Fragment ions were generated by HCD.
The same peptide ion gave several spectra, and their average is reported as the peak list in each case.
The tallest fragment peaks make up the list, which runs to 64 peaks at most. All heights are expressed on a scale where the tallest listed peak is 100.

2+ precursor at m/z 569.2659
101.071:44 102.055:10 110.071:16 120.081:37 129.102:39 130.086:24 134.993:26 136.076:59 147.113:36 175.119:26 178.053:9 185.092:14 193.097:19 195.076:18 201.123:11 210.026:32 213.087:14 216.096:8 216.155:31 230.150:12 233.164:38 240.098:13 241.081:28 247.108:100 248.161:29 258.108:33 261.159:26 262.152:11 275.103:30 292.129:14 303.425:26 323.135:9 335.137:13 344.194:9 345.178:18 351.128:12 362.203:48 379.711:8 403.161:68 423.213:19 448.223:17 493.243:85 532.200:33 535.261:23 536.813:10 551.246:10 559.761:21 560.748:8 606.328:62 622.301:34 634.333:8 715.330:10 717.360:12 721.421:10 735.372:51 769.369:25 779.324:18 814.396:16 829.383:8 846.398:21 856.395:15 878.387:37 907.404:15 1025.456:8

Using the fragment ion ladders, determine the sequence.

At charge 2+, a precursor m/z of 569.2659 gives a neutral mass of 1136.517 Da.

We read the y series from the C-terminus, starting from water plus a proton (19.018):
y1 147.113: +128.095 = K
y2 248.161: +101.048 = T
y3 362.203: +114.042 = N
y4 493.243: +131.040 = M
y5 606.328: +113.085 = L/I
y6 735.372: +129.044 = E
Difference between MH+ and the last y ion: 402.15 = an unread stretch

From the N-terminus, the b series, with one proton (1.007) as its origin:
b? 275.103: +274.096 = an unread stretch
b? 403.161: +128.058 = Q
b? 532.200: +129.039 = E

Sequence with mass gaps: {274.096}QELMNTK. Read L as L or I.

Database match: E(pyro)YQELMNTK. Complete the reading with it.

274.096 = E(pyro)Y (calculated 274.095)
The peptide's calculated mass is 1136.517 Da.

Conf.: secure
Fragment matches:
* 101.071 = imm(Q)
* 102.055 = imm(E)
* 129.102 = y1-18
* 130.086 = y1-17
* 136.076 = imm(Y)
* 147.113 = y1
* 216.096 = NT internal
* 230.150 = y2-18
* 240.098 = QE-18 internal
* 247.108 = a2
* 248.161 = y2
* 258.108 = QE internal
* 275.103 = b2
* 292.129 = YQ internal
* 344.194 = y3-18
* 345.178 = y3-17
* 362.203 = y3
* 403.161 = b3
* 423.213 = y7-18(2+)
* 493.243 = y4
* 532.200 = b4
* 560.748 = precursor-17(2+)
* 606.328 = y5
* 717.360 = y6-18
* 735.372 = y6
* 846.398 = y7-17